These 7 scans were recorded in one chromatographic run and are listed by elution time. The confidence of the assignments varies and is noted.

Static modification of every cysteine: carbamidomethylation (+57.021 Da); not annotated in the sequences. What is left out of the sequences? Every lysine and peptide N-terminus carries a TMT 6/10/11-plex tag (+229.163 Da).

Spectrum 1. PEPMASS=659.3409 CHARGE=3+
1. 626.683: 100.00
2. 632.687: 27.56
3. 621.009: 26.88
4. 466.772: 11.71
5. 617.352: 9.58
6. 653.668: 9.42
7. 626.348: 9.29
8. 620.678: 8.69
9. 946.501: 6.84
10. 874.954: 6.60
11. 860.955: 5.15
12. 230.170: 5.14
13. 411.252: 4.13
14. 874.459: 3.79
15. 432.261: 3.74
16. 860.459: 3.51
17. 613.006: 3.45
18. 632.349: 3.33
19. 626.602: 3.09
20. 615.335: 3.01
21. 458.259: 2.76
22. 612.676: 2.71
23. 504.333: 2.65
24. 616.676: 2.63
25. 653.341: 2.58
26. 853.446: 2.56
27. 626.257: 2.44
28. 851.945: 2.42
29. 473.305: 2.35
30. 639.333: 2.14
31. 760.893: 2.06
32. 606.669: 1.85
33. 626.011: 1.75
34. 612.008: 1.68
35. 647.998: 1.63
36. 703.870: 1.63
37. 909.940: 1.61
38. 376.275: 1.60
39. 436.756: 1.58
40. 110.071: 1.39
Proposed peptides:
#1 SRPHRS(ph)PSEEQK [90%]
Modifications: phosphorylation on S6; Calculated monoisotopic mass: 1975.0042 Da; Bond coverage: 5 of 11
Peak annotations:
H immonium 110.071
whole tag 230.170
y(1) 376.275
b(5)²⁺ 432.261
b(6)-H3PO4²⁺ 466.772
b(2) 473.305
y(2) 504.333
p-H3PO4³⁺ 626.683
p-H2O³⁺ 653.341
p-NH3³⁺ 653.668
y(6) 946.501

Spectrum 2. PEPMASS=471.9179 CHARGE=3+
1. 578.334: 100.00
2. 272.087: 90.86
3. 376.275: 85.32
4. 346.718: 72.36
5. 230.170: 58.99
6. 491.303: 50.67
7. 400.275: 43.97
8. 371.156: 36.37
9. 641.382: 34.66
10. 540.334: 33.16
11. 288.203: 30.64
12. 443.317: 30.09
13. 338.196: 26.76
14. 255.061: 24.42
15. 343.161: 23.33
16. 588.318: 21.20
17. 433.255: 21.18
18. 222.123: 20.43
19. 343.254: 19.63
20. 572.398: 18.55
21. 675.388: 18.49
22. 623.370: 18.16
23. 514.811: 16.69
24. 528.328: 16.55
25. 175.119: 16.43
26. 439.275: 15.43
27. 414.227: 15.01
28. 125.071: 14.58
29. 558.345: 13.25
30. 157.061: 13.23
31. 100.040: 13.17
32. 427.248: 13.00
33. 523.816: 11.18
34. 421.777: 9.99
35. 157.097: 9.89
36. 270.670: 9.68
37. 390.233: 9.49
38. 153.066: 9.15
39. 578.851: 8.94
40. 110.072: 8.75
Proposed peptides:
#1 LGAS(ph)TPSDK [50%]
#2 LGAST(ph)PSDK [45%]
Too few site-determining ions to place the modification firmly.
Peak annotations, assuming the first:
whole tag 230.170
y(4)²⁺ 338.196
b(1) 343.254
y(1) 376.275
b(2) 400.275
a(3) 443.317
y(2) 491.303
b(4)-H3PO4 540.334
y(3) 578.334
b(5)-H3PO4 641.382
y(4) 675.388

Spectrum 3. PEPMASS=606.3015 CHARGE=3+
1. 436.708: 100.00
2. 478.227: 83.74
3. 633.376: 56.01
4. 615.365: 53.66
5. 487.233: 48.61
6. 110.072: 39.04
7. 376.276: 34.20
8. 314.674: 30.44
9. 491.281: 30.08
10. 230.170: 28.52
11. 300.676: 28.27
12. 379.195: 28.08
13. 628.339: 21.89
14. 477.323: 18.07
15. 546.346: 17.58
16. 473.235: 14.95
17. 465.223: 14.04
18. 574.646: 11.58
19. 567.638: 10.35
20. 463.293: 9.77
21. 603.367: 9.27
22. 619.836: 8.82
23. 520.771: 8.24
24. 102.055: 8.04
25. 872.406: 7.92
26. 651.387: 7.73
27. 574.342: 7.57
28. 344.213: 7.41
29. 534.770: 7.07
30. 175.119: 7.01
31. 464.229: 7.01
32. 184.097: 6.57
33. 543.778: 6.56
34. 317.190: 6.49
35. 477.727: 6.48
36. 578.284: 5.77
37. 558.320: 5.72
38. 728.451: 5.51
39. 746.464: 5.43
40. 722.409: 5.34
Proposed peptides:
#1 NFHEDTLSS(ph)TK [60%]
#2 NFHEDTLS(ph)STK [25%]
#3 NFHEDT(ph)LSSTK [10%]
Too few site-determining ions to place the modification firmly.
Peak annotations, assuming the first:
E immonium 102.055
H immonium 110.072
whole tag 230.170
b(3)²⁺ 314.674
y(4)-H3PO4²⁺ 317.190
b(1) 344.213
y(1) 376.276
b(4)²⁺ 379.195
b(5)²⁺ 436.708
y(2) 477.323
b(6)-H2O²⁺ 478.227
b(6)²⁺ 487.233
b(2) 491.281
b(7)-H2O²⁺ 534.770
b(7)²⁺ 543.778
y(3)-H3PO4 546.346
b(8)-H2O²⁺ 578.284
b(3) 628.339
y(4)-H3PO4 633.376
y(5)-H3PO4 746.464
b(5) 872.406

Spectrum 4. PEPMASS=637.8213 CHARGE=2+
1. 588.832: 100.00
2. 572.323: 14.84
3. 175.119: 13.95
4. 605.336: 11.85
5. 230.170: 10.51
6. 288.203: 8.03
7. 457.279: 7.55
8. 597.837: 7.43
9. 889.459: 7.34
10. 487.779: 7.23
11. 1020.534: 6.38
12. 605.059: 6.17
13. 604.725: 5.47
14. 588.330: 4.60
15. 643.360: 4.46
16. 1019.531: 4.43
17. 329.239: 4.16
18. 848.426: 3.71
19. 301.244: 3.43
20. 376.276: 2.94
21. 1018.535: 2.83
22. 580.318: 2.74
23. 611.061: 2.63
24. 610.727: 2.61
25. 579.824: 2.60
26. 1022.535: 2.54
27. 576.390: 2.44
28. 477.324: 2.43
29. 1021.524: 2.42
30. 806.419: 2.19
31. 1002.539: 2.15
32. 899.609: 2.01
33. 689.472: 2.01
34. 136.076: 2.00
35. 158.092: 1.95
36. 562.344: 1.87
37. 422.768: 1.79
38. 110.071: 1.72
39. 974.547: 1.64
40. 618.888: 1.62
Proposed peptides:
#1 VQDAYT(ph)LR [99%]
Modifications: phosphorylation on T6; Calculated monoisotopic mass: 1273.6271 Da; Bond coverage: 6 of 7
Peak annotations:
Y immonium 136.076
y(1)-NH3 158.092
y(1) 175.119
whole tag 230.170
y(2) 288.203
a(1) 301.244
b(1) 329.239
b(3) 572.323
p-H3PO4²⁺ 588.832
y(5)-H3PO4 605.336
b(4) 643.360
b(5) 806.419
y(7)-H3PO4 848.426
b(6)-H3PO4 889.459
b(7)-H3PO4 1002.539

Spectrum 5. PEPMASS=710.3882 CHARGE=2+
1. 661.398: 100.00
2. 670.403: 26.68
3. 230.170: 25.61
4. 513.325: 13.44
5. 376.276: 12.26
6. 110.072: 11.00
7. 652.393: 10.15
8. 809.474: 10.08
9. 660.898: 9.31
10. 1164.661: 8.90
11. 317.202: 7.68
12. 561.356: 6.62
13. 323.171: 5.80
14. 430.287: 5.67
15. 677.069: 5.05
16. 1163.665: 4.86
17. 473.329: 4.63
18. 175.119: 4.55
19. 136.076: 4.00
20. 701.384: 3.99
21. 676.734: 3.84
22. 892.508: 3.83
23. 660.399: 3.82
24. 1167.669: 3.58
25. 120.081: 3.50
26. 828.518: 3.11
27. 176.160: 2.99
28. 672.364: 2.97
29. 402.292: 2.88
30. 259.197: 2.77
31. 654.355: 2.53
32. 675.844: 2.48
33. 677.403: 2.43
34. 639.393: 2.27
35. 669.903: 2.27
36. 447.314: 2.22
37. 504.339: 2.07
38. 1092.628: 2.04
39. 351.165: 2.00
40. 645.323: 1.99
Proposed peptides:
#1 SLT(ph)FTGGAK [99%]
Modifications: phosphorylation on T3; Calculated monoisotopic mass: 1418.7576 Da; Bond coverage: 7 of 8
Peak annotations:
F immonium 120.081
whole tag 230.170
b(1) 317.202
y(1) 376.276
a(2) 402.292
b(2) 430.287
y(2) 447.314
y(3) 504.339
b(3)-H3PO4 513.325
y(4) 561.356
b(4)-H3PO4 660.399
p-H3PO4²⁺ 661.398
p-H2O²⁺ 701.384
y(6) 809.474
y(7)-H3PO4 892.508

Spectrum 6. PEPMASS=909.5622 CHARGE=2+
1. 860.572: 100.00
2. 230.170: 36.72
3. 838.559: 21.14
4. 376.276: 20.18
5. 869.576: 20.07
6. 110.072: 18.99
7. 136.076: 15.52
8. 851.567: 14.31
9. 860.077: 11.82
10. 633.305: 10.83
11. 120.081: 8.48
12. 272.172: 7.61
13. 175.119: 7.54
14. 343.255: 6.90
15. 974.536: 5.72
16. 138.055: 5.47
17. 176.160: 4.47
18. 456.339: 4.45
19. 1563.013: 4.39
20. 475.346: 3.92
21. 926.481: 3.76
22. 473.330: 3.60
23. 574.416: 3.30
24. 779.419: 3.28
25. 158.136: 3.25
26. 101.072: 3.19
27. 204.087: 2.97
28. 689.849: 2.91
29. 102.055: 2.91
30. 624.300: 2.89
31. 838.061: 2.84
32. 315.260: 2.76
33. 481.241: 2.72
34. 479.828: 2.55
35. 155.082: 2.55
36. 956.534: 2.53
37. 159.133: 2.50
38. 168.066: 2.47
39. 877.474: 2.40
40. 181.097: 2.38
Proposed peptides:
#1 LLYKTS(ph)VVK [35%]
#2 LLY(ph)KTSVVK [35%]
#3 LLYKT(ph)SVVK [25%]
Too few site-determining ions to place the modification firmly.
Peak annotations, assuming the first:
Y immonium 136.076
whole tag 230.170
a(1) 315.260
b(1) 343.255
y(1) 376.276
b(2) 456.339
y(2) 475.346
b(4)-H2O²⁺ 479.828
y(3) 574.416
p-H3PO4²⁺ 860.572

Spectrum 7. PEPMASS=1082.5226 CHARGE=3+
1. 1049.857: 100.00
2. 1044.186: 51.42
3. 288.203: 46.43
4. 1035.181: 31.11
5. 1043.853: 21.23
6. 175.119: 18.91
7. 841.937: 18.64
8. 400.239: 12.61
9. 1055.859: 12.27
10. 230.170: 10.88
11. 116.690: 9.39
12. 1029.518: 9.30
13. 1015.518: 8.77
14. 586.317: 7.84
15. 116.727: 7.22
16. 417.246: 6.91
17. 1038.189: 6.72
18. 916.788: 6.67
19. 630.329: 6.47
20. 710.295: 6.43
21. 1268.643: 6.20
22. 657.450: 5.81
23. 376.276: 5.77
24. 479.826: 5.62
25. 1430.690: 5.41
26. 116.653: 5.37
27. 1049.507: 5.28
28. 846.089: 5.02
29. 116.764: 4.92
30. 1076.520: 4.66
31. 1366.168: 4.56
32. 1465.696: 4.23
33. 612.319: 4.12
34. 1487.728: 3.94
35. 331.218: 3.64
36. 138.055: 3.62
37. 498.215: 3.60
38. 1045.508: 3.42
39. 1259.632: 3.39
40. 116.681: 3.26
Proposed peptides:
#1 TS(ph)PDSERPPASEPVWERPWSVEEIR [90%]
Modifications: phosphorylation on S2; Calculated monoisotopic mass: 3244.5393 Da; Bond coverage: 9 of 24
Peak annotations:
y(1) 175.119
whole tag 230.170
y(2) 288.203
b(1) 331.218
b(2)-H3PO4 400.239
y(3) 417.246
b(2) 498.215
y(9)²⁺ 586.317
b(4)-H3PO4 612.319
b(4) 710.295
y(13)²⁺ 841.937
y(23)³⁺ 916.788
y(8) 1015.518
p-H3PO4³⁺ 1049.857
p-H2O³⁺ 1076.520
y(21)-H2O²⁺ 1259.632
y(21)²⁺ 1268.643
b(22)-H3PO4²⁺ 1366.168
b(23)-H3PO4²⁺ 1430.690

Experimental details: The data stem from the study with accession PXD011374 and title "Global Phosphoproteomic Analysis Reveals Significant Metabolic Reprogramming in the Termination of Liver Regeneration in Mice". Organism of origin: Mus musculus. The study maps protein phosphorylation in mouse liver at day 5 after partial hepatectomy, the termination phase of liver regeneration. It compares this with control liver. Samples were TMT-labelled and pooled, fractionated by high-pH reverse-phase chromatography, and phosphopeptides were enriched before LC-MS/MS. Sample conditions: material: liver; extract: phosphopeptides (IMAC enrichment). Cleavage enzyme: trypsin. Data were collected with HCD fragmentation on Q Exactive Plus.